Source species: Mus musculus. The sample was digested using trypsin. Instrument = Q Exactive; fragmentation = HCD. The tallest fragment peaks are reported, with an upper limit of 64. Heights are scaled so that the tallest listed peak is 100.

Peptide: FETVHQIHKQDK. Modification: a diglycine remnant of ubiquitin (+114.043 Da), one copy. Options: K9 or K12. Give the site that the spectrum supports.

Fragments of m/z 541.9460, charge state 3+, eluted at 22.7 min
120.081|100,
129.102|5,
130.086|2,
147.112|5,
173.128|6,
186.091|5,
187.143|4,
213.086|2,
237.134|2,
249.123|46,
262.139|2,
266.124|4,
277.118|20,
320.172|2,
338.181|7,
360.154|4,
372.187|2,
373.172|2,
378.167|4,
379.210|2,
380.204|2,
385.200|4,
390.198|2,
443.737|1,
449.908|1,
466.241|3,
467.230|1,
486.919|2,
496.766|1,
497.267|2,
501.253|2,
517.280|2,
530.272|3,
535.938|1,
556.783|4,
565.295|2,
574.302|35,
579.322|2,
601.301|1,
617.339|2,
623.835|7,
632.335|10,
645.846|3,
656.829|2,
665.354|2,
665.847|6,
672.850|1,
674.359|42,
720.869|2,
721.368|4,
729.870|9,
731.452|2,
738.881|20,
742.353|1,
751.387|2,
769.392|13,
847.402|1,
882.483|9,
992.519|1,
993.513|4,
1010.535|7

K9 bears the modification, and the peptide is FETVHQIHK(gg)QDK. With the modification on K9 there is a fit to y1 at 147.112, y2 at 262.139 and y3 at 390.198; with it on K12 there is not.

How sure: almost certain
Assignments: imm. F (120.081) | y1-H2O (129.102) | y1-NH3 (130.086) | y1 (147.112) | int(VH) (237.134) | a2 (249.123) | y2 (262.139) | int(HQ) (266.124) | b2 (277.118) | int(TVH-H2O) (320.172) | int(TVH) (338.181) | b3-H2O (360.154) | y3-H2O (372.187) | y3-NH3 (373.172) | b3 (378.167) | int(HQI) (379.210) | int(HK(gg)) (380.204) | y5^2 (385.200) | y3 (390.198) | y10^3 (449.908) | int(TVHQ) (466.241) | y7-H2O^2 (496.766) | parent-H2O^3 (535.938) | y8-H2O^2 (565.295) | y8^2 (574.302) | y9^2 (623.835) | y4 (632.335) | y10-H2O^2 (665.354) | y10-NH3^2 (665.847) | y10^2 (674.359) | y11-H2O^2 (729.870) | y11^2 (738.881) | b6 (742.353) | y5-H2O (751.387) | y5 (769.392) | y6 (882.483) | y7-H2O (992.519) | y7-NH3 (993.513) | y7 (1010.535)